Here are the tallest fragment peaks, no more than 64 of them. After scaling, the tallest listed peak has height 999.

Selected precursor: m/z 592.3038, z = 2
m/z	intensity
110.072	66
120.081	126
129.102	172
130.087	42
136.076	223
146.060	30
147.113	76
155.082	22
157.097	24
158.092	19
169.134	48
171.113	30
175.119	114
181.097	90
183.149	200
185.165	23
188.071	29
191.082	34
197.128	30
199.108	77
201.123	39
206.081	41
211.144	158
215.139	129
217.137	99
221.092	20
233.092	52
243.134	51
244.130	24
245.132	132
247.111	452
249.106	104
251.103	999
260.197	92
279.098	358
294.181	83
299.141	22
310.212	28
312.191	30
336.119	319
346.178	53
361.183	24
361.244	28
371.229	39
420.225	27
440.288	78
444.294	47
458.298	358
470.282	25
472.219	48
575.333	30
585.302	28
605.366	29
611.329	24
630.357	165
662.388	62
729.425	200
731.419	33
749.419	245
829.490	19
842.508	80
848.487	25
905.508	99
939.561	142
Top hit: DYGVSGFPTIK, firm
Mods: none; Chemical formula: C55H82N12O17; Calculated mass: 1182.5921 Da; Share of listed intensity explained: 59%; Cleavages seen: 9 of 10; Precursor neutral mass: 1182.593 Da
Fragment matches: 120.081 [F immonium], 129.102 [y1-18], 130.087 [y1-17], 136.076 [Y immonium], 147.113 [y1], 157.097 [internal-GV], 171.113 [internal-PT-28], 181.097 [internal-PT-18], 197.128 [internal-TI-18], 199.108 [internal-PT], 215.139 [internal-TI], 221.092 [internal-YG], 244.130 [internal-GVS], 251.103 [a2], 260.197 [y2], 279.098 [b2], 294.181 [y5-18^2], 312.191 [internal-PTI], 336.119 [b3], 346.178 [internal-FPT], 361.244 [y3], 440.288 [y4-18], 458.298 [y4], 605.366 [y5], 662.388 [y6], 749.419 [y7], 848.487 [y8], 905.508 [y9]

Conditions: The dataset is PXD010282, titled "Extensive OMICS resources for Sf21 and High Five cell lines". The study's record names Spodoptera frugiperda and Trichoplusia ni. Sample conditions: strain: Sf21; material: cells; extract: tryptic peptides, high pH reversed-phase prefractionated; method: MaxQuant Andromeda peak list, HCD FTMS. Protease used: trypsin. Fragments with a clear isotope pattern were recalculated as singly charged ions.